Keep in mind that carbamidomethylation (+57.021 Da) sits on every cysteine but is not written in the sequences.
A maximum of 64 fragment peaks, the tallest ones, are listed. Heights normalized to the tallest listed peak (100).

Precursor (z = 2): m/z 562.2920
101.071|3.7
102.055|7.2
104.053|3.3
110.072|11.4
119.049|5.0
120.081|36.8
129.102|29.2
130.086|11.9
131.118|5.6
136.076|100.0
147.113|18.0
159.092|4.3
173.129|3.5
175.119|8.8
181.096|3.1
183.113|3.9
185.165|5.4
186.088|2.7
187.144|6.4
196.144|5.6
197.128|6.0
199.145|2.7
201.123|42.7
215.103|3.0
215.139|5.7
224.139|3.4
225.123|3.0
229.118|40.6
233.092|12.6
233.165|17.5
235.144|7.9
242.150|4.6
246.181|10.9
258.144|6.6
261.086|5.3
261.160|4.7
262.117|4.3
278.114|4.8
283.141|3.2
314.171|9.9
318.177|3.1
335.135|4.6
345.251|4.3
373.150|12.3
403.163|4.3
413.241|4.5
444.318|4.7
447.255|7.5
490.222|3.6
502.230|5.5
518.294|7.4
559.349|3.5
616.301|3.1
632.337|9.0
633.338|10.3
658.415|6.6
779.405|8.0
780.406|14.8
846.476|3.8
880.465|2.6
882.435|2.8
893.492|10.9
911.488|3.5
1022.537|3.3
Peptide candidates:
* YNGMVDVVVK	99%
Molecular formula: C50H82N12O15S; Monoisotopic mass: 1122.5743 Da; Matched intensity: 37%; Cleavages seen: 8 of 9; Protein: Mitochondrial 2-oxodicarboxylate carrier 1 (NCU04837, Q7S6J8); Position in protein: 148-157; Taxon: Neurospora crassa
Fragment annotation:
immonium Y	136.076
y(1)-H2O	129.102
y(1)	147.113
y(1)-NH3	130.086
y(2)	246.181
int(VDV)	314.171
y(6)	658.415
b(2)-NH3	261.086
b(2)	278.114
y(4)	444.318
b(3)	335.135
int(VDVV)	413.241
y(3)	345.251
int(GMVD)	403.163
y(8)	846.476
y(5)	559.349
immonium M	104.053

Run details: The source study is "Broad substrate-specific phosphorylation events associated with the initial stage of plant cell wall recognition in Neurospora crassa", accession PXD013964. The sample was obtained from Neurospora crassa. Recorded for this sample: strain: FGSC 2489; genotype: wild type; medium: Vogel's salts, pre-grown on 2% sucrose; treatment: glucomannodextrins; dose: 2 mM; time: 2 minute. Enzymatic digestion was performed using trypsin. Instrument for these spectra: Q Exactive.